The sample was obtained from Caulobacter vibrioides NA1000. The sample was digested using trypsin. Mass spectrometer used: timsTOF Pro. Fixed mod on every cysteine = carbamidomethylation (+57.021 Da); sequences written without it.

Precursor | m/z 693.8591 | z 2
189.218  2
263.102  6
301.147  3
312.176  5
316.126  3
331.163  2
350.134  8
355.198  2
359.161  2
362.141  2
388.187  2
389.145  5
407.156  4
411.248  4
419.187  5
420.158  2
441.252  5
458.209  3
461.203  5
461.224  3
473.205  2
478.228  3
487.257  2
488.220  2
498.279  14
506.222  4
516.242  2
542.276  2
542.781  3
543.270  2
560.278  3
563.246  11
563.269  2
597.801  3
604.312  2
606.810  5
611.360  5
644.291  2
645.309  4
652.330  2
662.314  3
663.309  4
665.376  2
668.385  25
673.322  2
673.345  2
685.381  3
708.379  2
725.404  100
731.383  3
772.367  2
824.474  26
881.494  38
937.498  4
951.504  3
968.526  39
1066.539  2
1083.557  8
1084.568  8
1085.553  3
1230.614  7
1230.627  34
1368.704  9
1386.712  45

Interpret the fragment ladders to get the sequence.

With a charge of 2+, the precursor at m/z 693.8591 amounts to 1385.704 Da as a neutral molecule.

y ions read from the C-terminal end; the starting point is water plus a proton (19.018):
y2 312.176: +293.158 = possibly H + R (order not shown)
y3 411.248: +99.072 = V
y4 498.279: +87.031 = S
y5 611.360: +113.081 = L/I
y6 668.385: +57.025 = G
y7 725.404: +57.019 = G
y8 824.474: +99.070 = V
y9 881.494: +57.020 = G
y10 968.526: +87.032 = S
y11 1083.557: +115.031 = D
y12 1230.627: +147.070 = F
Spacing between the final y ion and MH+: 156.08 = possibly R, or G + V (order not shown)

The b series goes from the N-terminus, and its starting value is a proton (1.007):
b? 419.187: +418.180 = residues left unassigned
b? 506.222: +87.035 = S
b? 563.246: +57.024 = G
b? 662.314: +99.068 = V

The steps fix [156.08]FDSGVGGLSV[293.158], where a mass stands for residues that they leave open. Each L may be isoleucine.

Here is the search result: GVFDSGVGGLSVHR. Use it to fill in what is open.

Gap 156.08 -> GV (156.090)
Gap 293.158 -> HR (293.160)
Total: 1385.705 Da calculated, 1385.704 Da from the precursor.

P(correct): 0.99
Peak assignments:
- 312.176: y2
- 411.248: y3
- 498.279: y4
- 611.360: y5
- 668.385: y6
- 725.404: y7
- 824.474: y8
- 881.494: y9
- 441.252: y9(2+)
- 968.526: y10
- 1083.557: y11
- 542.276: y11(2+)
- 1230.627: y12
- 419.187: b4
- 506.222: b5
- 563.246: b6
- 662.314: b7
- 606.810: b13(2+)
- 708.379: y7-NH3
- 951.504: y10-NH3
- 1066.539: y11-NH3
- 488.220: b5-H2O
- 597.801: b13-H2O(2+)
- 478.228: a5
- 1386.712: p
- 263.102: internal FD
- 350.134: internal FDS
- 407.156: internal FDSG
- 542.781: y11(2+) 13C
- 1084.568: y11 13C